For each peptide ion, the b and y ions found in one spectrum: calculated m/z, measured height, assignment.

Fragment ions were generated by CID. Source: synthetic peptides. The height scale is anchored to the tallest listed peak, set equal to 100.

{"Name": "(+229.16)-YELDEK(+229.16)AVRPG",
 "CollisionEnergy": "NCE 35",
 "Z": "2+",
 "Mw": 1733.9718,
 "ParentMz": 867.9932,
 "peaks": {"329.193": [3, "y3"],"393.234": [9, "b1"],"428.262": [7, "y4"],"493.303": [21, "y7++"],"499.299": [5, "y5"],"522.276": [19, "b2"],"550.817": [2, "y8++"],"607.359": [10, "y9++"],"618.847": [4, "b6++"],"635.360": [8, "b3"],"654.366": [8, "b7++"],"671.880": [1, "y10++"],"703.900": [14, "b8++"],"750.387": [92, "b4"],"781.951": [100, "b9++"],"830.477": [4, "b10++"],"856.557": [19, "y6"],"879.430": [9, "b5"],"985.599": [76, "y7"],"1100.626": [10, "y8"],"1213.710": [15, "y9"],"1236.688": [4, "b6"],"1307.725": [5, "b7"],"1342.753": [8, "y10"],"1406.793": [7, "b8"],"1562.894": [2, "b9"]}}

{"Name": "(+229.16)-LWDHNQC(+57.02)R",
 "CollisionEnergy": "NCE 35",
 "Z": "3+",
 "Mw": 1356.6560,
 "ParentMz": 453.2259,
 "peaks": {"175.119": [8, "y1"],"289.129": [5, "y4++"],"335.150": [14, "y2"],"343.254": [8, "b1"],"357.659": [79, "y5++"],"391.213": [87, "b4++"],"415.172": [8, "y6++"],"463.208": [41, "y3"],"508.212": [9, "y7++"],"512.264": [20, "b6++"],"529.334": [9, "b2"],"577.251": [100, "y4"],"592.279": [14, "b7++"],"644.361": [98, "b3"],"714.310": [5, "y5"],"781.419": [8, "b4"],"829.337": [1, "y6"]}}

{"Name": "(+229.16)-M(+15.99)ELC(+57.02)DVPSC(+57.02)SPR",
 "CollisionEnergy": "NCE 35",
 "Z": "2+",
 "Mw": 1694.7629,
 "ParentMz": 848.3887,
 "peaks": {"272.172": [5, "y2"],"703.319": [21, "y6"],"802.388": [100, "y7"],"894.390": [47, "b5"],"993.458": [16, "b6"],"1190.529": [16, "y10"],"1424.606": [5, "b10"]}}

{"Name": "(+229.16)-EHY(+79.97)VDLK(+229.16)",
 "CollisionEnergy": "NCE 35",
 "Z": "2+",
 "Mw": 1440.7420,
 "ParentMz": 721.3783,
 "peaks": {"359.213": [16, "b1"],"376.276": [15, "y1"],"489.360": [100, "y2"],"496.272": [6, "b2"],"542.276": [5, "y6++"],"604.387": [9, "y3"],"703.455": [12, "y4"],"739.301": [6, "b3"],"838.370": [6, "b4"],"946.485": [6, "y5"],"953.397": [96, "b5"],"1066.481": [12, "b6"],"1083.544": [14, "y6"]}}

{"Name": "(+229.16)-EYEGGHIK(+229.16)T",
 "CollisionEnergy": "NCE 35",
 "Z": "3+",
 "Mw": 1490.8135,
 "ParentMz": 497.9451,
 "peaks": {"364.237": [9, "y4++"],"392.748": [3, "y5++"],"421.258": [17, "y6++"],"451.714": [100, "b6++"],"477.323": [74, "y2"],"485.780": [14, "y7++"],"508.256": [8, "b7++"],"522.276": [3, "b2"],"567.311": [1, "y8++"],"590.407": [28, "y3"],"651.319": [16, "b3"],"708.340": [3, "b4"],"765.362": [25, "b5"],"902.421": [4, "b6"]}}

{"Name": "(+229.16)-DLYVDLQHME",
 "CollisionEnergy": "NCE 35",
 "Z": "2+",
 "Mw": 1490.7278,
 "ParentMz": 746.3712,
 "peaks": {"279.101": [2, "y2"],"345.197": [9, "b1"],"416.160": [19, "y3"],"458.281": [3, "b2"],"544.218": [3, "y4"],"607.324": [100, "b8++"],"621.345": [7, "b3"],"657.302": [16, "y5"],"672.845": [43, "b9++"],"720.413": [10, "b4"],"772.329": [4, "y6"],"835.440": [46, "b5"],"871.398": [2, "y7"],"948.524": [15, "b6"],"1034.461": [2, "y8"],"1076.583": [69, "b7"],"1147.545": [6, "y9"],"1213.641": [3, "b8"]}}

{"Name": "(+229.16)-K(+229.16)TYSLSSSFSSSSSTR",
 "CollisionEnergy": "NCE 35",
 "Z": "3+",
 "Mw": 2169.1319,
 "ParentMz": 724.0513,
 "peaks": {"294.218": [6, "b1++"],"344.742": [23, "b2++"],"363.199": [3, "y3"],"426.273": [31, "b3++"],"450.231": [9, "y4"],"469.789": [97, "b4++"],"473.217": [3, "y9++"],"516.733": [6, "y10++"],"526.331": [74, "b5++"],"537.263": [14, "y5"],"560.249": [3, "y11++"],"569.847": [100, "b6++"],"587.428": [17, "b1"],"613.363": [63, "b7++"],"616.791": [14, "y12++"],"624.295": [37, "y6"],"656.879": [66, "b8++"],"660.307": [29, "y13++"],"688.476": [23, "b2"],"711.327": [54, "y7"],"730.414": [17, "b9++"],"773.930": [46, "b10++"],"817.445": [14, "b11++"],"851.539": [17, "b3"],"858.395": [60, "y8"],"860.962": [14, "b12++"],"904.478": [11, "b13++"],"938.571": [17, "b4"],"945.427": [49, "y9"],"947.994": [9, "b14++"],"998.517": [40, "b15++"],"1032.459": [46, "y10"],"1051.655": [9, "b5"],"1119.491": [54, "y11"],"1138.687": [6, "b6"],"1225.719": [3, "b7"],"1232.575": [14, "y12"],"1319.607": [20, "y13"],"1482.671": [3, "y14"],"1583.718": [6, "y15"]}}

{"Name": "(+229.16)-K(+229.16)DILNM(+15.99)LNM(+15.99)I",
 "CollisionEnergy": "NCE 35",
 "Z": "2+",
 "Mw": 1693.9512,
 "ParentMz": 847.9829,
 "peaks": {"595.354": [11, "b6++"],"651.896": [33, "b7++"],"702.455": [44, "b2"],"708.918": [89, "b8++"],"767.343": [11, "y6"],"782.436": [100, "b9++"],"928.623": [22, "b4"],"993.511": [11, "y8"],"1042.666": [22, "b5"],"1302.786": [11, "b7"]}}

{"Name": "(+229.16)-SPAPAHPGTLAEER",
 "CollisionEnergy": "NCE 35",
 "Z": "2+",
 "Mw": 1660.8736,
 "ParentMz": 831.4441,
 "peaks": {"304.162": [15, "y2"],"317.202": [27, "b1"],"388.201": [15, "y7++"],"414.255": [2, "b2"],"433.204": [2, "y3"],"472.761": [2, "b8++"],"485.292": [25, "b3"],"504.241": [5, "y4"],"505.257": [5, "y9++"],"579.827": [5, "b10++"],"582.345": [2, "b4"],"589.302": [25, "y11++"],"615.346": [8, "b11++"],"617.325": [8, "y5"],"653.382": [18, "b5"],"673.347": [38, "y13++"],"679.867": [8, "b12++"],"718.373": [12, "y6"],"744.388": [10, "b13++"],"775.394": [18, "y7"],"790.441": [90, "b6"],"872.447": [100, "y8"],"887.494": [2, "b7"],"1009.506": [18, "y9"],"1080.543": [8, "y10"],"1158.647": [8, "b10"],"1177.596": [55, "y11"],"1229.684": [2, "b11"],"1248.633": [5, "y12"],"1345.686": [62, "y13"],"1358.727": [18, "b12"],"1487.769": [18, "b13"]}}